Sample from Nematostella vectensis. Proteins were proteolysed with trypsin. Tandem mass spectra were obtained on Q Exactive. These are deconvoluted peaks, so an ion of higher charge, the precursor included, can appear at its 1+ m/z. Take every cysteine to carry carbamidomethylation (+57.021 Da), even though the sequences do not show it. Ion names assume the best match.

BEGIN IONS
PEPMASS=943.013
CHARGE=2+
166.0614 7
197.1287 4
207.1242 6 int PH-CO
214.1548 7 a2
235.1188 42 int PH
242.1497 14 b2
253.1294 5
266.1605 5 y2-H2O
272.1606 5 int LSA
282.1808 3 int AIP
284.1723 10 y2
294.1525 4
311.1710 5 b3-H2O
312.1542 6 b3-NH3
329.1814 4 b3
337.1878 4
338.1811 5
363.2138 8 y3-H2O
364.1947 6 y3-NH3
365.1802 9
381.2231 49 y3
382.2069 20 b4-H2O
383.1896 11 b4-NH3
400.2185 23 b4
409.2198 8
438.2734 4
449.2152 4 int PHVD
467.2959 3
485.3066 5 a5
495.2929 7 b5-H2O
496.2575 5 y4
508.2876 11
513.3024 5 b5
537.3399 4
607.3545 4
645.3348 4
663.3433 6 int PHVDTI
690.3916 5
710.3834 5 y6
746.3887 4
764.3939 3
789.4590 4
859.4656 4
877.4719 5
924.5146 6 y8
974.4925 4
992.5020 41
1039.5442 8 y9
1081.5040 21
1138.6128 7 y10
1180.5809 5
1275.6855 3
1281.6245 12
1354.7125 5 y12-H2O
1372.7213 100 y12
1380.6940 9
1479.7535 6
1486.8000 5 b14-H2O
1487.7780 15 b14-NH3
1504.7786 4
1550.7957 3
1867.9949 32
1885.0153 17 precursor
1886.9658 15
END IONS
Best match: QLSAIPHVDTITIDPHK
How sure: near certain
Modified residues: none
Explained intensity: 62%
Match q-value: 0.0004
Measured neutral mass: 1884.011 Da